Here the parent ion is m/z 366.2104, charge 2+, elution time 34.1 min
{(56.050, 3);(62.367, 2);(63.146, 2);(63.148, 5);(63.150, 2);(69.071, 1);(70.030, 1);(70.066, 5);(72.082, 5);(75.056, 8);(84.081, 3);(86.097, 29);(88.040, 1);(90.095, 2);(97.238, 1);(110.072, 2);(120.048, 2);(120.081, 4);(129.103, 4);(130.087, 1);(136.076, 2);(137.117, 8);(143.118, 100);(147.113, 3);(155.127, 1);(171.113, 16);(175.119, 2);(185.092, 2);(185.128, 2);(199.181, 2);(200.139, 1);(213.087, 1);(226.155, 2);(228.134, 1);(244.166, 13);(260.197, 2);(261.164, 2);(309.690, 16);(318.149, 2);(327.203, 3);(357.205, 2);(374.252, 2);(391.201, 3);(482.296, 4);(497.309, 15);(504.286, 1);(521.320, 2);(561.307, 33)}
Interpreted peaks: 147.113 is y1 +K, 244.166 is y2 +P, 391.201 is y3 +M[+15.9949], 504.286 is y4 +L, 561.307 is y5 +G, 171.113 is b2 +GI, 228.134 is b3 +G, 129.103 is y1-18, 130.087 is y1-17, 226.155 is y2-18, 327.203 is y3-64, 497.309 is y5-64, 143.118 is a2, 200.139 is a3, 357.205 is prec-18(2+), 318.149 is int(GLM[+15.9949]), 70.066 is imm(P), 84.081 is imm(K-17), 86.097 is imm(L/I)
Proposed sequence: GIGLM[+15.9949]PK
Certainty: 98%
Molecular formula: C32H58N8O9S; Error: +2.0 ppm; Source protein: Coronin (coro, A0A0B4KEJ7); Precursor neutral mass: 730.406 Da; Residues the ladder does not order: G1-I2

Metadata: The specimen is from Drosophila melanogaster. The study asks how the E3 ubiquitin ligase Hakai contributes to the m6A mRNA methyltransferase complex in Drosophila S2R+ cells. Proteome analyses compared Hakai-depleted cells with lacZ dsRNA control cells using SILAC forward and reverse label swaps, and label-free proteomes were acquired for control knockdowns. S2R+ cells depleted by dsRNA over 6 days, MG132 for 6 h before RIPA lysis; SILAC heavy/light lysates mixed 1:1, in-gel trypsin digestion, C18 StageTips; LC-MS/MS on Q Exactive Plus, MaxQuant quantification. Sample conditions: strain: S2R+; material: cells; silac mix: Hakai knockdown (heavy) vs lacZ control knockdown (light), forward. The proteins had been digested by trypsin. Instrument = Q Exactive Plus; fragmentation = HCD.